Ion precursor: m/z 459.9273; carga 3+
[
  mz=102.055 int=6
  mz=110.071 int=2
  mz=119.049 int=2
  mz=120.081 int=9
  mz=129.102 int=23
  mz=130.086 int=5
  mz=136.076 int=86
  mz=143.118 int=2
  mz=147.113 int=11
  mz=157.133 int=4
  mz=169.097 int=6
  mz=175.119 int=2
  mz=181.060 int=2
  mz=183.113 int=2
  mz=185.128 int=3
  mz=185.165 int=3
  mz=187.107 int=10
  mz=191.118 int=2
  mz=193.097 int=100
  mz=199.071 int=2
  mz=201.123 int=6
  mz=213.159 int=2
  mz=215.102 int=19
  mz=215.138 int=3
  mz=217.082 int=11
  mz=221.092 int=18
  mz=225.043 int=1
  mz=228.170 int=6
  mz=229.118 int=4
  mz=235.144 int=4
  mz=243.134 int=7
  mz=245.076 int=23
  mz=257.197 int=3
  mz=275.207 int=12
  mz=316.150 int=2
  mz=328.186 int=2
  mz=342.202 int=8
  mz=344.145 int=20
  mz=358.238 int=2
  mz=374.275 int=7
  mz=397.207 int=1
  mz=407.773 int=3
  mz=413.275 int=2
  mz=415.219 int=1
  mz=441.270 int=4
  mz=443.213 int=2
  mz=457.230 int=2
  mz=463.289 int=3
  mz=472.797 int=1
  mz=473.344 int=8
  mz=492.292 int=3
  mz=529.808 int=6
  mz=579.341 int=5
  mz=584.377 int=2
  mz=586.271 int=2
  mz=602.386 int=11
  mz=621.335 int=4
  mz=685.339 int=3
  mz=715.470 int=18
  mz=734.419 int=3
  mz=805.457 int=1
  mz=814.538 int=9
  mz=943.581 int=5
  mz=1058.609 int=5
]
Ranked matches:
  GYVDEVLEVVKK	99%
Molecular formula: C63H104N14O20
Calculated mass: 1376.7551 Da
Error: +3.6 ppm
Share of listed intensity explained: 88%
Bonds covered: 10 of 11
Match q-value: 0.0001
Organism: Roseburia intestinalis
Precursor neutral mass: 1376.760 Da
Residues whose order the peaks leave open: G1-Y2
Matched peaks:
102.055 imm. E
129.102 y1-H2O
130.086 y1-NH3
136.076 imm. Y
147.113 y1
185.165 internal VL-CO
187.107 internal VD-CO
193.097 a2
201.123 internal EV-CO
213.159 internal VL
215.102 internal VD
215.138 internal LE-CO
217.082 internal DE-CO
221.092 b2
228.170 internal VK
229.118 internal EV
243.134 internal LE
245.076 internal DE
257.197 y2-H2O
275.207 y2
328.186 internal EVV
342.202 internal EVL
344.145 internal VDE
358.238 y6 2+
374.275 y3
407.773 y7 2+
441.270 internal VLEV
443.213 internal VDEV
457.230 internal DEVL
463.289 y8-H2O 2+
473.344 y4
529.808 y9 2+
579.341 y10 2+
584.377 y5-H2O
602.386 y5
715.470 y6
814.538 y7
943.581 y8
1058.609 y9

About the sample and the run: Origin (species): Roseburia intestinalis L1-82. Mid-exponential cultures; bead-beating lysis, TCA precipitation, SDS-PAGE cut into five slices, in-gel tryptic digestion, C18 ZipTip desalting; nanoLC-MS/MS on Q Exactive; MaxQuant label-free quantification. Sample details: strain: L1-82; genome: PRJNA30005; medium: YCFA with 0.5% glucose; time: mid-exponential phase. Cleavage enzyme: trypsin. Measured on Q Exactive (HCD).